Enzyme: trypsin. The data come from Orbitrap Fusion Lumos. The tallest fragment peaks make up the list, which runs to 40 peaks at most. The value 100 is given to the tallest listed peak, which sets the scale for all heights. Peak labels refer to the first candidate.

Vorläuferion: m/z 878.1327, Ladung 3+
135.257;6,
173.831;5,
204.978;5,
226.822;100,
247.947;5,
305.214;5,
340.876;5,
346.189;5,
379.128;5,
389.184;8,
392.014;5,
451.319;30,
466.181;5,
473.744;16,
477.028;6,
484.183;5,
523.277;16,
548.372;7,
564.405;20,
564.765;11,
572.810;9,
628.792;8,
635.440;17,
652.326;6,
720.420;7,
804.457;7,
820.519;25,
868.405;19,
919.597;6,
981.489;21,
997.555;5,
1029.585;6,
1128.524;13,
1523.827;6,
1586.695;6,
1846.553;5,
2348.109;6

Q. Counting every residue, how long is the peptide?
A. The peptide is 18 residues long.

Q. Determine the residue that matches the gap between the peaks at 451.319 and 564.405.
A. With a residue mass of 113.084, leucine or isoleucine (L/I) matches the gap of 113.086.

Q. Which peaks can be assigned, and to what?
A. 451.319 (y_1 +K[TMTpro]), 564.405 (y_2 +L), 635.440 (y_3 +A), 820.519 (y_5 +GQ), 919.597 (y_6 +V), 652.326 (b_3 +[TMTpro]-MTD), 868.405 (b_5 +SE), 981.489 (b_6 +L), 1128.524 (b_7 +M[Oxidation]), 389.184 (internal LM[Oxidation]Q), 305.214 (cleaved tag)

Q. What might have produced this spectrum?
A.
#1 [TMTpro]-MTDSELM[Oxidation]QLSEQVGQALK[TMTpro]: 99%

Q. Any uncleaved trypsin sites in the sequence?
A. Missed sites: 0.

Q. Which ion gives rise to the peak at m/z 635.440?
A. Peak at m/z 635.440, assigned y_3: the last 3 residues (ALK), charge 1+.